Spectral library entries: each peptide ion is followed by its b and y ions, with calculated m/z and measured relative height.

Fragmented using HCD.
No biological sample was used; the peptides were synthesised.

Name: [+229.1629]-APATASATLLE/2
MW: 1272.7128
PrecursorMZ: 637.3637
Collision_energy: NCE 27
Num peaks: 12
148.0604 24 y1+
261.1445 100 y2+
301.2073 12 b1+
374.2286 6 y3+
469.2972 6 b3+
475.2762 6 y4+
570.3448 18 b4+
641.3820 53 b5+
728.4140 24 b6+
799.4511 35 b7+
900.4988 71 b8+
1013.5829 65 b9+

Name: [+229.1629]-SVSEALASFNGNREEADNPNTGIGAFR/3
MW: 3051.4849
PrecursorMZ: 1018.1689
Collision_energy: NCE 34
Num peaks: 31
175.1190 38 y1+
317.2022 33 b1+
416.2707 17 b2+
450.2459 12 y4+
503.3027 12 b3+
620.3515 12 y6+
632.3453 25 b4+
703.3824 42 b5+
721.3992 8 y7+
781.9099 8 b13++
816.4664 21 b6+
846.4312 8 b14++
887.5035 21 b7+
909.4299 4 y17++
910.9525 12 b15++
932.4948 33 y9+
946.4710 8 b16++
974.5356 17 b8+
1003.9845 67 b17++
1046.5377 100 y10+
1061.0060 33 b18++
1083.5016 8 y20++
1161.5647 12 y11+
1175.5621 8 y22++
1211.0807 12 y23++
1232.6018 12 y12+
1235.6470 8 b10+
1319.1180 21 y25++
1361.6444 8 y13+
1439.6938 12 b26++
1490.6870 8 y14+

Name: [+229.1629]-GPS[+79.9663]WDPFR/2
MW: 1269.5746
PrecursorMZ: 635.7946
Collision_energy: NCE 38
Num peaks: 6
175.1190 21 y1+
287.1917 9 b1+
322.1874 1 y2+
419.2401 100 y3+
720.3464 2 y5+
852.3491 3 b5+

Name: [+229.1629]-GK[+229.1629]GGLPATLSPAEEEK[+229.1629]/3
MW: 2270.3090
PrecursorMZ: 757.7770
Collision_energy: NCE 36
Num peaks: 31
322.7284 1 b2++
376.2757 29 y1+
379.7499 12 b4++
436.2919 49 b5++
466.2503 24 y6++
484.8183 10 b6++
505.3183 28 y2+
509.7664 5 y7++
520.3369 51 b7++
570.8607 91 b8++
627.4027 40 b9++
634.3609 31 y3+
644.4496 4 b2+
670.9188 52 b10++
700.8771 2 y11++
754.9637 4 b12++
763.4035 31 y4+
819.4850 3 b13++
834.4406 30 y5+
871.5765 34 b5+
884.0063 2 b14++
931.4934 100 y6+
1018.5255 41 y7+
1039.6664 9 b7+
1131.6095 11 y8+
1140.7141 14 b8+
1232.6571 7 y9+
1253.7982 9 b9+
1303.6943 3 y10+
1340.8302 12 b10+
1400.7471 10 y11+

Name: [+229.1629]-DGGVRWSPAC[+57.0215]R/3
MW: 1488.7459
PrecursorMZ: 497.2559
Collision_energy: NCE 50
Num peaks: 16
175.1190 76 y1+
252.1234 4 y4++
335.1496 12 y2+
345.1971 33 b1+
357.7084 25 b5++
402.2186 35 b2+
406.1867 16 y3+
450.7481 4 b6++
459.2401 100 b3+
494.2641 11 b7++
503.2395 46 y4+
542.7905 1 b8++
558.3085 27 b4+
590.2715 30 y5+
776.3508 18 y6+
900.4889 1 b6+

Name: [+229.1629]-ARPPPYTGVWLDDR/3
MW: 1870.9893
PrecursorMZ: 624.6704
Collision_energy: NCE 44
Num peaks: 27
175.1190 91 y1+
229.1579 3 b2++
277.6842 5 b3++
290.1459 100 y2+
301.2073 17 b1+
326.2106 7 b4++
374.7370 13 b5++
405.1729 7 y3+
456.2687 8 b6++
457.3084 13 b2+
506.7925 6 b7++
518.2569 11 y4+
535.3032 33 b8++
584.8375 14 b9++
659.8250 3 y11++
677.8771 3 b10++
704.3362 13 y5+
791.9326 3 b12++
803.4046 4 y6+
860.4261 9 y7+
961.4738 8 y8+
1069.5992 10 b8+
1124.5371 4 y9+
1168.6676 4 b9+
1221.5898 6 y10+
1318.6426 2 y11+
1415.6954 4 y12+

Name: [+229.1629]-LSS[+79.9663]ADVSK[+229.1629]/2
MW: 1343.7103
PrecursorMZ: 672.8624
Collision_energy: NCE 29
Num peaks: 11
343.2543 70 b1+
376.2757 60 y1+
430.2863 32 b2+
463.3078 54 y2+
562.3762 100 y3+
597.2847 7 b3+
677.4031 26 y4+
748.4402 67 y5+
783.3487 32 b5+
882.4171 8 b6+
1002.4706 6 y7+